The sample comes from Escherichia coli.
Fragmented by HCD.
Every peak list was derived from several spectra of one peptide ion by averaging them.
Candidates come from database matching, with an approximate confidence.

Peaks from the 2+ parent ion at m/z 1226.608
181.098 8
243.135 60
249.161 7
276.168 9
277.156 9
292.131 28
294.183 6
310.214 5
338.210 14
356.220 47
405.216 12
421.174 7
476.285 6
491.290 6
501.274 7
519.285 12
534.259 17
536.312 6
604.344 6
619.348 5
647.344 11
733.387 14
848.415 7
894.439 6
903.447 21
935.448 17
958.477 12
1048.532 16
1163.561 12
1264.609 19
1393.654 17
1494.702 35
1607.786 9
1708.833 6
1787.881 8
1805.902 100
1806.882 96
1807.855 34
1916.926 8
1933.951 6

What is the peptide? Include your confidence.
ELIYQPTLTETDLSDEQTVTR
Confidence in the match: high

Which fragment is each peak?
276.168: y2 +TR, 476.285: y4 +TV, 604.344: y5 +Q, 733.387: y6 +E, 848.415: y7 +D, 935.448: y8 +S, 1048.532: y9 +L, 1163.561: y10 +D, 1264.609: y11 +T, 1393.654: y12 +E, 1494.702: y13 +T, 1607.786: y14 +L, 1708.833: y15 +T, 1805.902: y16 +P, 903.447: y16²⁺, 1933.951: y17 +Q, 243.135: b2 +EL, 356.220: b3 +I, 519.285: b4 +Y, 647.344: b5 +Q, 1787.881: y16-H2O, 894.439: y16-H2O²⁺, 1916.926: y17-NH3, 958.477: y17-H2O²⁺, 338.210: b3-H2O, 501.274: b4-H2O, 491.290: a4, 619.348: a5, 249.161: int. IY-CO, 277.156: int. IY, 292.131: int. YQ, 405.216: int. IYQ, 1806.882: y16 isotope